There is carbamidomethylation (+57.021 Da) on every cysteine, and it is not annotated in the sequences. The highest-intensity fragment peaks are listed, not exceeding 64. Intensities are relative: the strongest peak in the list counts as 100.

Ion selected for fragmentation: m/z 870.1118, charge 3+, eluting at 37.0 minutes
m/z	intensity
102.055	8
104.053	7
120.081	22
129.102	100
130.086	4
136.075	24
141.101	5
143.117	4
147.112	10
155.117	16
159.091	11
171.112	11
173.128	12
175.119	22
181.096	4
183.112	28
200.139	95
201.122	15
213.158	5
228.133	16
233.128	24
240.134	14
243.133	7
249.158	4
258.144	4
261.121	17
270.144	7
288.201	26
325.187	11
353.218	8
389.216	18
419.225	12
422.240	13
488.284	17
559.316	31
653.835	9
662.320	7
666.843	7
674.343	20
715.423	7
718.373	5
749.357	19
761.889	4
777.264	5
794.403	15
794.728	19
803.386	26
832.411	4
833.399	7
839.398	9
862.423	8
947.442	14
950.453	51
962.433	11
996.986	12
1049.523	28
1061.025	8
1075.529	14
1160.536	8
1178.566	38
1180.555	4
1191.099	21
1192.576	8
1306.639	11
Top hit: NLPYKVTQ[+0.9840]DELKEVFEDAAEIR 95%
Modified residues: deamidation on Q8 | Chemical formula: C116H182N28O40 | Monoisotopic mass: 2607.3068 Da | Explained intensity: 67% | Backbone bonds with an ion: 15 of 21 | Source protein: Nucleolin (NCL, P19338) | Taxon: Homo sapiens
Peak identities:
102.055	8	immonium E
104.053	7	none
120.081	22	immonium F
129.102	100	none
130.086	4	none
136.075	24	immonium Y
141.101	5	none
143.117	4	none
147.112	10	none
155.117	16	none
159.091	11	none
171.112	11	none
173.128	12	VT-CO internal
175.119	22	y1+
181.096	4	none
183.112	28	VT-H2O internal
200.139	95	a2+
201.122	15	VT internal
213.158	5	none
228.133	16	b2+
233.128	24	PY-CO internal
240.134	14	KE-H2O internal
243.133	7	EL internal
249.158	4	none
258.144	4	KE internal
261.121	17	PY internal
270.144	7	none
288.201	26	y2+
325.187	11	b3+
353.218	8	none
389.216	18	PYK internal
419.225	12	none
422.240	13	none
488.284	17	y4+
559.316	31	y5+
653.835	9	y11++
662.320	7	none
666.843	7	none
674.343	20	y6+
715.423	7	b6+
718.373	5	PYKVTQ[+0.9840] internal
749.357	19	none
761.889	4	none
777.264	5	none
794.403	15	y20+++
794.728	19	none
803.386	26	y7+
832.411	4	y14++
833.399	7	none
839.398	9	none
862.423	8	none
947.442	14	y16++
950.453	51	y8+
962.433	11	none
996.986	12	y17++
1049.523	28	y9+
1061.025	8	b18++
1075.529	14	none
1160.536	8	y10-H2O+
1178.566	38	y10+
1180.555	4	none
1191.099	21	y20++
1192.576	8	none
1306.639	11	y11+

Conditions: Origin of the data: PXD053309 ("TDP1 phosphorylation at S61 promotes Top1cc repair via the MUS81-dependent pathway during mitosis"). Sampled organism(s): Homo sapiens. For digestion, trypsin was used. MS/MS on Q Exactive, fragmentation by HCD.